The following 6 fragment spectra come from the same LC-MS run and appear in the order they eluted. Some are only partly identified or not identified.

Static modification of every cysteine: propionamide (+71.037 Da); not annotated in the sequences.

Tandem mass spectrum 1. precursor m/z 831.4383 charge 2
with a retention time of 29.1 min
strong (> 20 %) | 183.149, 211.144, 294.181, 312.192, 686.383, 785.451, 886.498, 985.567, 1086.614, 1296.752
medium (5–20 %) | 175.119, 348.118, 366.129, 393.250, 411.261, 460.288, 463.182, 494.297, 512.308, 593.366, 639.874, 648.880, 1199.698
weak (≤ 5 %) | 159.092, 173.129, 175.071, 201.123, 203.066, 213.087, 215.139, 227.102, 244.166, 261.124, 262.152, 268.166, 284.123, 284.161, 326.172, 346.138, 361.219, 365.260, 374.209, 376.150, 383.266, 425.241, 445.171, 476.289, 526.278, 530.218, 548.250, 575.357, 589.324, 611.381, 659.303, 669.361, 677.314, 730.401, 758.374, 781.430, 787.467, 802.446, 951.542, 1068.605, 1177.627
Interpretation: DSYPITVTVPEVVSR
Match probability: 99%
Share of listed intensity explained: 89%
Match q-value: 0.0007
Fragment ions: int. TV-CO 173.129, a2+ 175.071, y1+ 175.119, int. PI-CO 183.149, int. TV 201.123, b2+ 203.066, int. PI 211.144, int. IT 215.139, int. PE 227.102, int. YP 261.124, y2+ 262.152, int. PIT-H2O 294.181, int. PIT 312.192, int. VPE 326.172, b3-H2O+ 348.118, y3+ 361.219, b3+ 366.129, int. YPI 374.209, int. PITV 411.261, int. VPEV 425.241, b4-H2O+ 445.171, y4+ 460.288, b4+ 463.182, int. PITVT 512.308, y5+ 589.324, y12-H2O++ 639.874, y12++ 648.880, b6-H2O+ 659.303, y6-NH3+ 669.361, b6+ 677.314, y6+ 686.383, b7-H2O+ 758.374, y7+ 785.451, y8+ 886.498, y9+ 985.567, y10-H2O+ 1068.605, y10+ 1086.614, y11+ 1199.698, y12+ 1296.752

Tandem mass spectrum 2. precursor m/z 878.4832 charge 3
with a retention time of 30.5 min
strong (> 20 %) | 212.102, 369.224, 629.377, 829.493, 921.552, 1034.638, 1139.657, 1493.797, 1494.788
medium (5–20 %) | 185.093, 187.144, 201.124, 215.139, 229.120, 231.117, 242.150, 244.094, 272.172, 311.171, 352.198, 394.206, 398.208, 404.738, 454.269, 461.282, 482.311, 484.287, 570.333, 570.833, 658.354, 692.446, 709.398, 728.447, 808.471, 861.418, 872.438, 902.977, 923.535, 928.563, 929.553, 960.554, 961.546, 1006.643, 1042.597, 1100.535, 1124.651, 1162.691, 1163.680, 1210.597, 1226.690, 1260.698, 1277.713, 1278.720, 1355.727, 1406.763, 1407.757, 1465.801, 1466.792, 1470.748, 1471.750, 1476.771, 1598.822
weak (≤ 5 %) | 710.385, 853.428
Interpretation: VEVRPQVLIQDESPNVTVFIPPR isolated at M+1
Match probability: 70%
Other candidates: VEVRPQVLIQ[+0.9840]DESPNVTVFIPPR (20%)
Fragment ions (top candidate): int. SP 185.093, a2+ 201.124, int. PN 212.102, b2+ 229.120, int. IQ 242.150, int. QD 244.094, y2+ 272.172, int. PNV 311.171, y3-NH3+ 352.198, y3+ 369.224, b7++ 404.738, b8++ 461.282, y4+ 482.311, b4+ 484.287, y10++ 570.333, y10++ isotope 570.833, y5+ 629.377, int. PNVTVF 658.354, b6+ 709.398, y6+ 728.447, b7+ 808.471, y7+ 829.493, b8+ 921.552, y8+ 928.563, a9+ 1006.643, b9+ 1034.638, y9+ 1042.597, y10+ 1139.657, b10+ 1162.691, y11+ 1226.690, b11-NH3+ 1260.698, b11+ 1277.713, b11+ isotope 1278.720, y12+ 1355.727, b12+ 1406.763, b12+ isotope 1407.757, a13+ 1465.801, y13+ 1470.748, y13+ isotope 1471.750, b13-NH3+ 1476.771, b13+ 1493.797, b13+ isotope 1494.788, y14+ 1598.822

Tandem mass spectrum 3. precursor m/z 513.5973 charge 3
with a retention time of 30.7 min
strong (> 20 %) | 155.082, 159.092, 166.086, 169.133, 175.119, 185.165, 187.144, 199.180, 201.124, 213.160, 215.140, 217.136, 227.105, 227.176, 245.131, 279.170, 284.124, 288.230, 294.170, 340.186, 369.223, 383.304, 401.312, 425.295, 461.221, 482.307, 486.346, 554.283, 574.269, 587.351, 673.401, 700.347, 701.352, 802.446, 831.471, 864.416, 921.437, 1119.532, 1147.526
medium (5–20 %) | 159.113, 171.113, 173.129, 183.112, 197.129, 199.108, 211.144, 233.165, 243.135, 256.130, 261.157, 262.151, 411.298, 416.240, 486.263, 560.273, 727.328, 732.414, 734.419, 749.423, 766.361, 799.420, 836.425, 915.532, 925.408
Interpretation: RHPYFYGPELLF
Match probability: 99%
Share of listed intensity explained: 35%
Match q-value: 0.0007
Fragment ions: y1+ 166.086, y2+ 279.170, int. GPE 284.124, b2+ 294.170, int. PEL 340.186, b7++ 461.221, b4+ 554.283, b9++ 574.269, b5+ 701.352, a6+ 836.425, b6+ 864.416, b7+ 921.437, a9+ 1119.532, b9+ 1147.526

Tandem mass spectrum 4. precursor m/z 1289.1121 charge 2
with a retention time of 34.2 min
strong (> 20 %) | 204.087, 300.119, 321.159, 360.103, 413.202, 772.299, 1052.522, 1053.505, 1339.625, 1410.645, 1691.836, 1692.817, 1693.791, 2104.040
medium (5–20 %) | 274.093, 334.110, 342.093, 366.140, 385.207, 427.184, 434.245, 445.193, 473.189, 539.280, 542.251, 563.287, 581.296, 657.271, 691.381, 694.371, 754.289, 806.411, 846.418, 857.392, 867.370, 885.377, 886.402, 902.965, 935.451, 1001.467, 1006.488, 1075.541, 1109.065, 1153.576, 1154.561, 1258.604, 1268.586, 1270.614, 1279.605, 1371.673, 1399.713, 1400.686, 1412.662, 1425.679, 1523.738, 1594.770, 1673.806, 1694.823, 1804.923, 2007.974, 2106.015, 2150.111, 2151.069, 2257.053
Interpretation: EDDLPSDLPALAADFAEDKEICK isolated at M+1
Match probability: 99%
Share of listed intensity explained: 65%
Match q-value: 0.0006
Fragment ions: int. PSD 300.119, y2+ 321.159, b3-H2O+ 342.093, b3+ 360.103, int. DLPS 413.202, y3+ 434.245, a4+ 445.193, b4+ 473.189, int. PALAAD 539.280, y4+ 563.287, int. PSDLPA 581.296, b6+ 657.271, y5+ 691.381, b7-H2O+ 754.289, b7+ 772.299, y6+ 806.411, y15++ 846.418, a8+ 857.392, b8-H2O+ 867.370, b8+ 885.377, y16++ 902.965, y7+ 935.451, y8+ 1006.488, y19++ 1052.522, y20++ 1109.065, y9+ 1153.576, y10+ 1268.586, p-H2O++ 1279.605, y11+ 1339.625, y12+ 1410.645, y13+ 1523.738, y14+ 1594.770, y15-H2O+ 1673.806, y15+ 1691.836, y16+ 1804.923, y19+ 2104.040

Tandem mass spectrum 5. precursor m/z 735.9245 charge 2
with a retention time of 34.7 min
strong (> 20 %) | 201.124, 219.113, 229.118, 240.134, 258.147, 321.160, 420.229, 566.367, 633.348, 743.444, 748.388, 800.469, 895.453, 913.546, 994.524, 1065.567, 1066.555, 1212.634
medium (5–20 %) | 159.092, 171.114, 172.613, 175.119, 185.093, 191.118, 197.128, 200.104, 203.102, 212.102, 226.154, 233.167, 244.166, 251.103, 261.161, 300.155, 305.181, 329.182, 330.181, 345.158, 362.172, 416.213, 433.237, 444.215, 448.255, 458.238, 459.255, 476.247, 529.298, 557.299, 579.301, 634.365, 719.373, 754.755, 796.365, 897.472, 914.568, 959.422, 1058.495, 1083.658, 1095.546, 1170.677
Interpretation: DIASGLIGPLIVCK isolated at M+1
Match probability: 99%
Share of listed intensity explained: 38%
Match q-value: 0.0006
Fragment ions: a2+ 201.124, b2+ 229.118, int. SGL-H2O 240.134, int. SGL 258.147, b3+ 300.155, y2+ 321.160, int. IASG 329.182, a5+ 416.213, y3+ 420.229, b5+ 444.215, a6+ 529.298, b6+ 557.299, y6+ 743.444, y7+ 800.469, y8+ 913.546, y10+ 1083.658, y11+ 1170.677

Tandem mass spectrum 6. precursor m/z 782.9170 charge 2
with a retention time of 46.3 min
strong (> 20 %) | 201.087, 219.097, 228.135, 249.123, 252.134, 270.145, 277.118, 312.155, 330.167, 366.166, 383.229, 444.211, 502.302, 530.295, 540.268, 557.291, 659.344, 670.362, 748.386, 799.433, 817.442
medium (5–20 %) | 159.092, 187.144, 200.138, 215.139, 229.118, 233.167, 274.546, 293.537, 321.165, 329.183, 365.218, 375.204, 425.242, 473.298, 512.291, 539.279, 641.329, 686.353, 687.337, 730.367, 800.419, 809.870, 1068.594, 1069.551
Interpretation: IDTINLFPATLFEA
Match probability: 90%
Share of listed intensity explained: 79%
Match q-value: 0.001
Fragment ions: int. TI-CO 187.144, int. IN-CO 200.138, y2-H2O+ 201.087, int. TI 215.139, y2+ 219.097, int. IN 228.135, b2+ 229.118, int. FE-CO 249.123, int. PAT-H2O 252.134, int. PAT 270.145, int. FE 277.118, b3-H2O+ 312.155, int. TIN 329.183, b3+ 330.167, y3+ 366.166, int. NLF 375.204, int. PATL 383.229, b4-H2O+ 425.242, int. DTIN 444.211, int. PATLF 530.295, b5-H2O+ 539.279, b5-NH3+ 540.268, b5+ 557.291, int. PATLFE 659.344, y7+ 748.386, b7-H2O+ 799.433, b7-NH3+ 800.419, b7+ 817.442, b10-NH3+ 1069.551

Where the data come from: Enzymatic digestion was performed using trypsin. MS instrument: Orbitrap Exploris 240 | fragmentation: HCD.